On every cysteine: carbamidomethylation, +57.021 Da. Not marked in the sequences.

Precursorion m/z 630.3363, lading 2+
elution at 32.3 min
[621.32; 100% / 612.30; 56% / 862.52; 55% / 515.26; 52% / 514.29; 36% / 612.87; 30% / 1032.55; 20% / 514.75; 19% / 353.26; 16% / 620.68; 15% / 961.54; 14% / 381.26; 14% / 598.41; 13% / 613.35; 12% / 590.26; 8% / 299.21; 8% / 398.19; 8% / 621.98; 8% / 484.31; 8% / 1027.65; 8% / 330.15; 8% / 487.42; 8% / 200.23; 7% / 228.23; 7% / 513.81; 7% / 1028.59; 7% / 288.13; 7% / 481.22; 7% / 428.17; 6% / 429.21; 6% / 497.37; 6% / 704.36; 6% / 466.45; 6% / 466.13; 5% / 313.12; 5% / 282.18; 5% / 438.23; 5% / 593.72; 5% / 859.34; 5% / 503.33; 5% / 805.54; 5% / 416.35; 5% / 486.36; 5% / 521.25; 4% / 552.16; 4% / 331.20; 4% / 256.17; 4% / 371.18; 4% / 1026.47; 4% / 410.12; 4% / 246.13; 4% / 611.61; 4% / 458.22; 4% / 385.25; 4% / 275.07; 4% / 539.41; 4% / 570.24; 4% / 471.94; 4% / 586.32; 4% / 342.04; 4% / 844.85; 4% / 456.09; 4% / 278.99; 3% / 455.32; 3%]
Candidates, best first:
1. QVAVGTNSSQIR | 0.99
Calculated mass: 1258.6630 Da; Mass error: -3.9 ppm; Intensity explained: 40%; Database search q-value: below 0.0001; Measured neutral mass: 1258.658 Da
Annotation:
[621.32; 100% parent-H2O++ / 612.30; 56% unknown / 862.52; 55% y(8) / 515.26; 52% unknown / 514.29; 36% unknown / 612.87; 30% unknown / 1032.55; 20% y(10) / 514.75; 19% unknown / 353.26; 16% unknown / 620.68; 15% unknown / 961.54; 14% y(9) / 381.26; 14% b(4)-NH3 / 598.41; 13% unknown / 613.35; 12% unknown / 590.26; 8% y(5) / 299.21; 8% b(3) / 398.19; 8% b(4) / 621.98; 8% unknown / 484.31; 8% unknown / 1027.65; 8% unknown / 330.15; 8% unknown / 487.42; 8% unknown / 200.23; 7% a(2) / 228.23; 7% b(2) / 513.81; 7% unknown / 1028.59; 7% unknown / 288.13; 7% y(2) / 481.22; 7% unknown / 428.17; 6% unknown / 429.21; 6% unknown / 497.37; 6% unknown / 704.36; 6% y(6) / 466.45; 6% unknown / 466.13; 5% unknown / 313.12; 5% unknown / 282.18; 5% b(3)-NH3 / 438.23; 5% b(5)-NH3 / 593.72; 5% unknown / 859.34; 5% unknown / 503.33; 5% y(4) / 805.54; 5% y(7) / 416.35; 5% y(3) / 486.36; 5% y(4)-NH3 / 521.25; 4% unknown / 552.16; 4% unknown / 331.20; 4% unknown / 256.17; 4% unknown / 371.18; 4% unknown / 1026.47; 4% unknown / 410.12; 4% unknown / 246.13; 4% unknown / 611.61; 4% unknown / 458.22; 4% unknown / 385.25; 4% unknown / 275.07; 4% unknown / 539.41; 4% b(6)-NH3 / 570.24; 4% unknown / 471.94; 4% unknown / 586.32; 4% unknown / 342.04; 4% unknown / 844.85; 4% unknown / 456.09; 4% unknown / 278.99; 3% unknown / 455.32; 3% b(5)]

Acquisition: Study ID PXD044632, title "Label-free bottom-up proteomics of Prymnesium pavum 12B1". The sample analysed here came from Prymnesium parvum. Conditions of this sample: strain: 12B1; material: lyophilized cell pellet; extract: tryptic peptides (urea/SDS lysate). Protein cleavage by trypsin. MS/MS on Orbitrap Fusion, fragmentation by CID. Fragment tolerance: 0.5 m/z.